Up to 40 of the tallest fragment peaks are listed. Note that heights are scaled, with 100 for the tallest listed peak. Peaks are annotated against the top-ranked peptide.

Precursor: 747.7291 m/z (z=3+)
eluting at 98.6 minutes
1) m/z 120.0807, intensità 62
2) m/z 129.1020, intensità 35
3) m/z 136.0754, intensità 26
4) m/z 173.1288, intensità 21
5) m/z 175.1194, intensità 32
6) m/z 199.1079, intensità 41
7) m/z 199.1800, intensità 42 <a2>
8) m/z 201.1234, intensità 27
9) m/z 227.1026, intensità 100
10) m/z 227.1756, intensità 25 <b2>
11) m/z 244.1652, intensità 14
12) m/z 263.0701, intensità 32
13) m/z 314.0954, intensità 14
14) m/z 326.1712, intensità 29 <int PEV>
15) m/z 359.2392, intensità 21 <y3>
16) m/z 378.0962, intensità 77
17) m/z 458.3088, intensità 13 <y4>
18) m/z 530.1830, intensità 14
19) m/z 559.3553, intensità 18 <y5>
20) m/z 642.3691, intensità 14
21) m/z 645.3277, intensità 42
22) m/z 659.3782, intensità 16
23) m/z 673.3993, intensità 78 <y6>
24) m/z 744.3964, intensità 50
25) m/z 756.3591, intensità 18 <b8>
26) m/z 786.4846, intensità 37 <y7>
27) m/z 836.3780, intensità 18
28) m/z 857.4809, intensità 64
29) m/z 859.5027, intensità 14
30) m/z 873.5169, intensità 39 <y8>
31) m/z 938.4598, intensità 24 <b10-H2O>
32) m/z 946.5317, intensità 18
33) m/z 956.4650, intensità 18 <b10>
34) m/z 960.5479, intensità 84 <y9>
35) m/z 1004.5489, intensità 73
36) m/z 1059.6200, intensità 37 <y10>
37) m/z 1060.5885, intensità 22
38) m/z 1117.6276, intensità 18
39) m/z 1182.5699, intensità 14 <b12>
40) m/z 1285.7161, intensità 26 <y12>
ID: IIGQDGGDVTPEVSSINTVGLR(me) (possible)
Measured neutral mass: 2240.165 Da

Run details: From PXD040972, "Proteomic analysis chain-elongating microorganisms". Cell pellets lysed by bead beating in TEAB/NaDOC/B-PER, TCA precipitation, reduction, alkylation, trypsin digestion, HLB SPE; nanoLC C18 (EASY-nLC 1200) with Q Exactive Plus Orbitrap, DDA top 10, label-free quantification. Sample details: organism: Clostridium kluyveri-dominated enrichment culture; material: cell pellet; medium: mineral medium. For digestion, trypsin was used. How were the ions fragmented? By HCD.